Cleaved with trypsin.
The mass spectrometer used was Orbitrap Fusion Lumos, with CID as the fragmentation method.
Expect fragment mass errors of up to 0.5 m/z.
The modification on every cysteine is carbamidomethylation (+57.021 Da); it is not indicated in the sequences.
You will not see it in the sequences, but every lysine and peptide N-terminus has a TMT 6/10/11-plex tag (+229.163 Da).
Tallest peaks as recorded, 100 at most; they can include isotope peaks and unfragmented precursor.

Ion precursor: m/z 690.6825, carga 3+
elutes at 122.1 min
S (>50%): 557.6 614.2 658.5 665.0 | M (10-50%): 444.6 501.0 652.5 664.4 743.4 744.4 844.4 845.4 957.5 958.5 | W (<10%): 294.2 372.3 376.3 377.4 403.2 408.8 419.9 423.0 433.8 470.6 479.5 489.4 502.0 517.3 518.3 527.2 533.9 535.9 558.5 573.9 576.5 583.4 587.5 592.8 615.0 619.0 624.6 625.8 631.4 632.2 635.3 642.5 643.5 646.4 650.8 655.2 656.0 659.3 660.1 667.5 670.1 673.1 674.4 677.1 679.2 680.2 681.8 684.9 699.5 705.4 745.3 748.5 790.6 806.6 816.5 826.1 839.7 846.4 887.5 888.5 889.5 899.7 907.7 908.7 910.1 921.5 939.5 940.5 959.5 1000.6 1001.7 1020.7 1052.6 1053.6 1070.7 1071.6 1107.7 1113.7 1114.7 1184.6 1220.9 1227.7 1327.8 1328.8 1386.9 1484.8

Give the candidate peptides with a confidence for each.
AGLCGQALLLTPQDCSH (confidence 99%)

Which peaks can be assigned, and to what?
646.4	y5
743.4	y6
372.3	y6 2+
844.4	y7
957.5	y8
479.5	y8 2+
1070.7	y9
535.9	y9 2+
631.4	b4
816.5	b6
887.5	b7
444.6	b7 2+
1000.6	b8
501.0	b8 2+
1113.7	b9
557.6	b9 2+
614.2	b10 2+
664.4	b11 2+
1052.6	y9-H2O
1053.6	y9-NH3
632.2	b4 isotope
744.4	y6 isotope
845.4	y7 isotope
888.5	b7 isotope
958.5	y8 isotope
1114.7	b9 isotope

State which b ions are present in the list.
b4, b6, b7, b8, b9, b10 and b11.

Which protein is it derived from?
Actin maturation protease (ACTMAP, Q5BKX5), residues 335 to 351.